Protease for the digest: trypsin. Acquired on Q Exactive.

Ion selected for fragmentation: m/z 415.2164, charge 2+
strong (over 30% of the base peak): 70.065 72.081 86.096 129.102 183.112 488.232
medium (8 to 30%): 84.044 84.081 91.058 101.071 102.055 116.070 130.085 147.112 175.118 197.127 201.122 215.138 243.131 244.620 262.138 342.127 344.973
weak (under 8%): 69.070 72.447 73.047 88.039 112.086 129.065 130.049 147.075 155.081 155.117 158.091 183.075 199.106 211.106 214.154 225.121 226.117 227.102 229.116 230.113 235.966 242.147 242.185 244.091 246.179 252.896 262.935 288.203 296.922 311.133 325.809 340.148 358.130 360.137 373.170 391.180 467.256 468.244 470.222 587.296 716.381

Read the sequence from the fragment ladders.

The precursor sits at m/z 415.2164 with charge 2+, so the neutral mass is 828.418 Da.

From the C-terminus, the y series, with water plus one proton (19.018) as its origin:
y1 147.112: +128.094 = K
y2 262.138: +115.026 = D
y3 391.180: +129.042 = E
y4 488.232: +97.052 = P
y5 587.296: +99.064 = V
Spacing between the final y ion and MH+: 242.13 = a gap that may be E + L/I, or K + N (this step gives no order)

Together the steps give [242.13 Da]VPEDK, with each open stretch written as its mass.

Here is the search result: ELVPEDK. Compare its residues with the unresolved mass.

The gap of 242.13 is EL, calculated 242.127.
The peptide's calculated mass is 828.423 Da.

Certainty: very strong, 98%
Peak assignments: 70.065 = imm P, 72.081 = imm V, 84.044 = imm E-H2O, 84.081 = imm K-NH3, 86.096 = imm L/I, 88.039 = imm D, 102.055 = a1, 129.102 = y1-H2O, 130.085 = y1-NH3, 147.112 = y1, 197.127 = int. VP, 199.106 = int. PE-CO, 215.138 = a2, 225.121 = b2-H2O, 227.102 = int. PE, 243.131 = b2, 244.620 = y4++, 262.138 = y2, 342.127 = int. PED, 373.170 = y3-H2O, 391.180 = y3, 470.222 = y4-H2O, 488.232 = y4, 587.296 = y5